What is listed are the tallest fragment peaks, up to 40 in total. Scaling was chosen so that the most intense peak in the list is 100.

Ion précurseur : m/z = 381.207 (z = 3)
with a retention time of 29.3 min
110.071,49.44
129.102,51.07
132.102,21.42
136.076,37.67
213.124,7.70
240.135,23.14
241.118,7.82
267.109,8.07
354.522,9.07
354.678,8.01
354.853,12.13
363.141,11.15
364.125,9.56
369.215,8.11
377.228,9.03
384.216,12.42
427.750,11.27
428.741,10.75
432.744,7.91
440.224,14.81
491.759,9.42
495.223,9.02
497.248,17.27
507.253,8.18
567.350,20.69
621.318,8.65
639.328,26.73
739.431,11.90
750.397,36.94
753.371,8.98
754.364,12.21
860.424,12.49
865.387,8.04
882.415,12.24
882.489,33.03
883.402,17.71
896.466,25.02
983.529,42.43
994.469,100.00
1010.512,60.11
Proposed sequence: KEKMIHENL
Chance of being right: 99%
Modifications: none; Formula: C49H84N14O15S; Calculated mass: 1140.5961 Da; Intensity explained: 36%; Cleavages seen: 4 of 8; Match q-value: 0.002; Protein: Nucleolus and neural progenitor protein (NEPRO, Q6NW34); Residues: 519-527; Organism: Homo sapiens; Observed mass: 1140.599 Da; Order not shown by the fragments: E2-H6
Labelled peaks:
imm. H: 110.07
y1: 132.10
b2-18: 240.14
b2-17: 241.12
b3-17: 369.22
b6^2: 384.22
b7-17^2: 440.22
y4-17: 495.22
b8-17^2: 497.25
y8^2: 507.25
b6-17: 750.40
b7: 896.47
b8: 1010.51

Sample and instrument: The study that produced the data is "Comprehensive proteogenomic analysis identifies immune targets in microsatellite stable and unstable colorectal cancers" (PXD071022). The sample was sourced from Homo sapiens. Was there a digestion step? No, the peptides were measured without protease treatment. Analysis was carried out on Orbitrap Ascend.